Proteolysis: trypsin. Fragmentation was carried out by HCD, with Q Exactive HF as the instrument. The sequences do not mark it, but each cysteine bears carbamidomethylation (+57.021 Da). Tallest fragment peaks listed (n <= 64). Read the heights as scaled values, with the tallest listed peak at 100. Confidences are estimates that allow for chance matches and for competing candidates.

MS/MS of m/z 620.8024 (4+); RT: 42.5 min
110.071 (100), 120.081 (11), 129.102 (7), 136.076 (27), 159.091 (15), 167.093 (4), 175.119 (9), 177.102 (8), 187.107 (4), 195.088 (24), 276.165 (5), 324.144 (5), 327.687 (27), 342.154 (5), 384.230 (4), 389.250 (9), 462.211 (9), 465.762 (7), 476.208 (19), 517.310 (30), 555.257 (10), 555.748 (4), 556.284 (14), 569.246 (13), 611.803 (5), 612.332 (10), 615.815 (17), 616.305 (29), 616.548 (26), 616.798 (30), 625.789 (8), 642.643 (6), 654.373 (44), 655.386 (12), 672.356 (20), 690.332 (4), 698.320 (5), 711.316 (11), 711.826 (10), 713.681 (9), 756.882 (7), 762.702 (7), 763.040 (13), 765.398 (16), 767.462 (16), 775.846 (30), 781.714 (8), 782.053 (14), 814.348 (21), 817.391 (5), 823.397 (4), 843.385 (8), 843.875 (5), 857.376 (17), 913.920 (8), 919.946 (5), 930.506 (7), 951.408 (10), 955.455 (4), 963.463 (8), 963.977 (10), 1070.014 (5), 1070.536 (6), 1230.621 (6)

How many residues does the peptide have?
Number of residues: 22.

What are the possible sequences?
HGFGGVSGDHWLGNEYLHQLTR
Chance of being right: 99%

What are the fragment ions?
[(110.071, "imm. H"), (120.081, "imm. F"), (136.076, "imm. Y"), (159.091, "imm. W"), (167.093, "a2"), (175.119, "y1"), (187.107, "int(VS)"), (195.088, "b2"), (276.165, "y2"), (324.144, "b3-18"), (327.687, "y5^2+"), (342.154, "b3"), (384.230, "y6^2+"), (389.250, "y3"), (465.762, "y7^2+"), (476.208, "b10^2+"), (517.310, "y4"), (555.257, "b6"), (556.284, "y13^3+"), (569.246, "b11^2+"), (615.815, "y10^2+"), (616.305, "p-18^4+"), (616.548, "p-17^4+"), (616.798, "p-17^4+ M+1"), (625.789, "b12^2+"), (642.643, "y16^3+"), (654.373, "y5"), (672.356, "y11^2+"), (711.316, "b14^2+"), (713.681, "y19^3+"), (756.882, "y12-17^2+"), (762.702, "y20^3+"), (763.040, "y20^3+ M+1"), (765.398, "y12^2+"), (767.462, "y6"), (775.846, "b15^2+"), (781.714, "y21^3+"), (782.053, "y21^3+ M+1"), (814.348, "b9"), (857.376, "b16^2+"), (913.920, "b17^2+"), (919.946, "y15^2+"), (930.506, "y7"), (951.408, "b10"), (963.463, "y16^2+"), (1070.014, "y19^2+"), (1230.621, "y10")]